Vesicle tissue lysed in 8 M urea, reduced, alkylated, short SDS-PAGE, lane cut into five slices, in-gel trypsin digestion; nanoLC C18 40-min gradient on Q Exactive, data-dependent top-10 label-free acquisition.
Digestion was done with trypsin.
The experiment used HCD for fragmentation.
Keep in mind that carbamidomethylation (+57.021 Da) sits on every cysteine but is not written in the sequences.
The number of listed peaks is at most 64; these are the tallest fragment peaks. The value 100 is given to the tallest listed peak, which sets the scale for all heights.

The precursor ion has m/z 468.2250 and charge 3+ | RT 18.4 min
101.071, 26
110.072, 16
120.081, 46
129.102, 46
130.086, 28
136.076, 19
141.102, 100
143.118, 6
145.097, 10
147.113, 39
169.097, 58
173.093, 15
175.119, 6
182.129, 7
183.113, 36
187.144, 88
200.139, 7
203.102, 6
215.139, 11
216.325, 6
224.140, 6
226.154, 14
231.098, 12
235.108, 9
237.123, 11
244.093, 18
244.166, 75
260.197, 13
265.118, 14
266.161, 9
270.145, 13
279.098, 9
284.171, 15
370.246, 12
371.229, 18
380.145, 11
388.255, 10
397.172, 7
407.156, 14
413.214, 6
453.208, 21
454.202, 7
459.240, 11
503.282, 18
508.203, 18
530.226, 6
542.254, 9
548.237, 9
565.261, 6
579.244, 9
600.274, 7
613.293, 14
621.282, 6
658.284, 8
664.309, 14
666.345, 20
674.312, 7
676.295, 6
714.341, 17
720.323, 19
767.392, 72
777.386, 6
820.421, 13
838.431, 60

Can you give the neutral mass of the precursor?
1401.653 Da, where the mass equals 3 times (m/z − 1.00728).

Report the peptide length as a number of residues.
It has 12 residues.

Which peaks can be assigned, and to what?
147.113 [y1]; 284.171 [y2]; 413.214 [y3]; 542.254 [y4]; 613.293 [y5]; 714.341 [y6]; 129.102 [y1-H2O]; 130.086 [y1-NH3]; 266.161 [y2-H2O]; 453.208 [b4-H2O]; 600.274 [b5-H2O]; 101.071 [a1]; 200.139 [a2]; 110.072 [Imm-H]; 120.081 [Imm-F]

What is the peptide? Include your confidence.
{"QVQDFATAEEHK": "confident, 99%"}

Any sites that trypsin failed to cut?
It has none.

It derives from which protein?
Complement component 1 Q subcomponent binding (EmuJ_000940000, A0A068YH94), residues 216 to 227.

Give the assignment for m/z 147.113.
The ion y1 gives the peak at m/z 147.113; it corresponds to the last residue (K), charge 1+.